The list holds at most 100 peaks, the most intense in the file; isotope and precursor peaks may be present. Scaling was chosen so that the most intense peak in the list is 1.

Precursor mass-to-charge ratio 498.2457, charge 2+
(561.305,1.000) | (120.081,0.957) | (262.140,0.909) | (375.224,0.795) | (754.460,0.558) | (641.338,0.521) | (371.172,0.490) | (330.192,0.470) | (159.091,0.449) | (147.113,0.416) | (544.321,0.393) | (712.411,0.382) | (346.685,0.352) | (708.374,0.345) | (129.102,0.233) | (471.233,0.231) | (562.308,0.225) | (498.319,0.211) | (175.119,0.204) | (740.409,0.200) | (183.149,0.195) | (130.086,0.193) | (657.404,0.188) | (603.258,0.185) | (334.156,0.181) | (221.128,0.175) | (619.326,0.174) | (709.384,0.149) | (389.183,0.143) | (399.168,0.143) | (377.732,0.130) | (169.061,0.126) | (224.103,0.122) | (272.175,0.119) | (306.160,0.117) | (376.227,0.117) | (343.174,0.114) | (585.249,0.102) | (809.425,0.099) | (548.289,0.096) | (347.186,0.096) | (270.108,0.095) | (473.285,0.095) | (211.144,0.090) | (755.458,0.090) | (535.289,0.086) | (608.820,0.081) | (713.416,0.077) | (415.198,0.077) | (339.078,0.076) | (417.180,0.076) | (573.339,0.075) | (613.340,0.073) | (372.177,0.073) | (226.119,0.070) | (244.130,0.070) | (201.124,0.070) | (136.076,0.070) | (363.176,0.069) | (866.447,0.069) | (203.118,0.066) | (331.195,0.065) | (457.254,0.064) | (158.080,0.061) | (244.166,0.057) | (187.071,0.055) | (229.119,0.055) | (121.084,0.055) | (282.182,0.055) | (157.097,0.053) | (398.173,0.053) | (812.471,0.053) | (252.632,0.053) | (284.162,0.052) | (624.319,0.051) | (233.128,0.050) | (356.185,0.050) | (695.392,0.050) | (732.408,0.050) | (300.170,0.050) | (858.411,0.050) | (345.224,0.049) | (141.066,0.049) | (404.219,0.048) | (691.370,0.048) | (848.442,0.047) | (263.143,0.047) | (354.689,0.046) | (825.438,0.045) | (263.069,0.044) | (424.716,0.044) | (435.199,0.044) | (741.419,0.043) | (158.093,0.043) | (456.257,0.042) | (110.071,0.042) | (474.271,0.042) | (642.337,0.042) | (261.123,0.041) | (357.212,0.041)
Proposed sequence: EGTFWLDK
Probability correct: 0.99
Modified residues: none; Formula: C47H66N10O14; Error: +0.9 ppm; Intensity explained: 47%; Cleavages seen: 7 of 7; Protein: NADH-quinone oxidoreductase subunit F (nuoF, P9WIV7); Location: 361-368; Protein's organism: Mycobacterium tuberculosis; Observed mass: 994.477 Da; Order not fixed by the main ion series: none
Assigned peaks:
  147.113 y1
  262.140 y2
  375.224 y3
  561.305 y4
  708.374 y5
  354.689 y5^2+
  809.425 y6
  866.447 y7
  187.071 b2
  129.102 y1-H2O
  130.086 y1-NH3
  244.130 y2-H2O
  357.212 y3-H2O
  848.442 y7-H2O
  424.716 y7-H2O^2+
  169.061 b2-H2O
  270.108 b3-H2O
  417.180 b4-H2O
  603.258 b5-H2O
  201.124 internal-LD-CO
  229.119 internal-LD
  272.175 internal-WL-CO
  300.170 internal-WL
  306.160 internal-FW-CO
  334.156 internal-FW
  415.198 internal-WLD
  548.289 internal-TFWL
  120.081 imm(F)
  159.091 imm(W)
  121.084 imm(F) iso1
  263.143 y2 iso1
  376.227 y3 iso1
  562.308 y4 iso1

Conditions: Biological source: Mycobacterium tuberculosis H37Rv. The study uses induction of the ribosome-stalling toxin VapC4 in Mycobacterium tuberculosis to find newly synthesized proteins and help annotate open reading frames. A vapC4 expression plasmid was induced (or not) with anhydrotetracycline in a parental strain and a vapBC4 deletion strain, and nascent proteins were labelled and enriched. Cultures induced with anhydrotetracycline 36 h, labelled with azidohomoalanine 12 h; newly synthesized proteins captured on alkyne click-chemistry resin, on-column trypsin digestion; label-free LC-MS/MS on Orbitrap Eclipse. The protease used was trypsin. Instrument | Orbitrap Eclipse.